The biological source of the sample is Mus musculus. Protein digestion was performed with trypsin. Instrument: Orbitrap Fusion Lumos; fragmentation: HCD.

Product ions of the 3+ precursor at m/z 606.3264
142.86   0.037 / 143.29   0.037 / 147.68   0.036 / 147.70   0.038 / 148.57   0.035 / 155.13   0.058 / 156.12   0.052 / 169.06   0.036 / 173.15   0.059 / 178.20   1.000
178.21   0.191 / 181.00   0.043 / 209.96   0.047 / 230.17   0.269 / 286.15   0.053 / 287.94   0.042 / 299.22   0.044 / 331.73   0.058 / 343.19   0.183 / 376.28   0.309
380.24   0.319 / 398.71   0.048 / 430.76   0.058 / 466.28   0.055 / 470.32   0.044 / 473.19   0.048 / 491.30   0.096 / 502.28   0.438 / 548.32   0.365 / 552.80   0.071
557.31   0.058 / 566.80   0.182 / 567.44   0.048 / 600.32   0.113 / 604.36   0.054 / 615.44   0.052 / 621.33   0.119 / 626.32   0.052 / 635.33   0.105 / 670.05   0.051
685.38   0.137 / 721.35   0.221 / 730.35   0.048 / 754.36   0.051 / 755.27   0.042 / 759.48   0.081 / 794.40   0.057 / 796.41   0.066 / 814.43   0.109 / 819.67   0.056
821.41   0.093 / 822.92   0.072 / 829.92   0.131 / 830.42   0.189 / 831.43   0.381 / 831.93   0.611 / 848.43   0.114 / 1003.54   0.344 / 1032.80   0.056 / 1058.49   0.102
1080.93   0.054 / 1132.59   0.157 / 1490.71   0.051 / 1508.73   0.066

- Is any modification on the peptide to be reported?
  Yep: a TMT 6/10/11-plex tag on the N-terminus, a TMT 6/10/11-plex tag on K1 and a TMT 6/10/11-plex tag on K10.

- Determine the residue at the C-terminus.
  K, lysine.

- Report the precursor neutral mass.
  First m/z − 1.00728, then × 3: 1815.957 Da.

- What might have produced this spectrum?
  (tmt)-K(tmt)GDEDEHGDK(tmt) (almost certain)

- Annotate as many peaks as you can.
  376.28 [y1+] | 491.30 [y2+] | 548.32 [y3+] | 685.38 [y4+] | 343.19 [y4++] | 814.43 [y5+] | 1058.49 [y7+] | 759.48 [b3+] | 380.24 [b3++] | 1003.54 [b5+] | 502.28 [b5++] | 1132.59 [b6+] | 566.80 [b6++] | 635.33 [b7++] | 721.35 [b9++] | 796.41 [y5-H2O+] | 398.71 [y5-H2O++] | 626.32 [b7-H2O++] | 600.32 [precursor-H2O+++] | 230.17 [whole tag]

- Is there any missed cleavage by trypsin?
  1 skipped, after K1.